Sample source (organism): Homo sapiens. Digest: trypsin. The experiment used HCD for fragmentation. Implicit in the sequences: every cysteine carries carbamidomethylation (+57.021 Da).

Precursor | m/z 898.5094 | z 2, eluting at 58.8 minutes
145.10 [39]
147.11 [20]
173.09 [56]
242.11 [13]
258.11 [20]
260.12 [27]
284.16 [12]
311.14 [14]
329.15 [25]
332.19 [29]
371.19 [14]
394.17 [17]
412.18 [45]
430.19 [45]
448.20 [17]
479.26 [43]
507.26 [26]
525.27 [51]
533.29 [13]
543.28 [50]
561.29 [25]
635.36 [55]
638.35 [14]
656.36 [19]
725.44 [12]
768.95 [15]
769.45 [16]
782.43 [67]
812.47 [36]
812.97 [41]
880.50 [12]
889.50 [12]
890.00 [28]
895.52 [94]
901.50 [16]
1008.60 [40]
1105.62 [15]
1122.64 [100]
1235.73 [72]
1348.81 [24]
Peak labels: 147.11 (y1+ +K), 332.19 (y3+ +GQ), 479.26 (y4+ +F), 635.36 (y5+ +R), 782.43 (y6+ +F), 895.52 (y7+ +L), 1008.60 (y8+ +I), 1122.64 (y9+ +N), 1235.73 (y10+ +L), 1348.81 (y11+ +L), 725.44 (y12++ +T), 768.95 (y13++ +S), 812.47 (y14++ +S), 173.09 (b2+ +TA), 260.12 (b3+ +S), 448.20 (b5+ +ST), 561.29 (b6+ +L), 901.50 (b9+ +LNI), 1105.62 (y9-NH3+), 242.11 (b3-H2O+), 329.15 (b4-H2O+), 430.19 (b5-H2O+), 543.28 (b6-H2O+), 656.36 (b7-H2O+), 145.10 (a2+), 533.29 (a6+), 889.50 (precursor-H2O++), 890.00 (precursor-NH3++), 769.45 (y13++ 13C), 812.97 (y14++ 13C)
Proposed peptides:
- TASSTLLNILFRFGQK (99%)
Modifications: none
Elemental formula: C82H134N22O23
Calculated monoisotopic mass: 1794.9992 Da
Mass error: +2.8 ppm
Matched intensity: 83%
Cleavages seen: 13 of 15
Protein match: Galactosylceramide sulfotransferase (GAL3ST1, Q99999)
Protein positions: 86-101
Organism: Homo sapiens
Precursor neutral mass: 1795.004 Da
Residues the ladder does not order: T1-A2, G14-Q15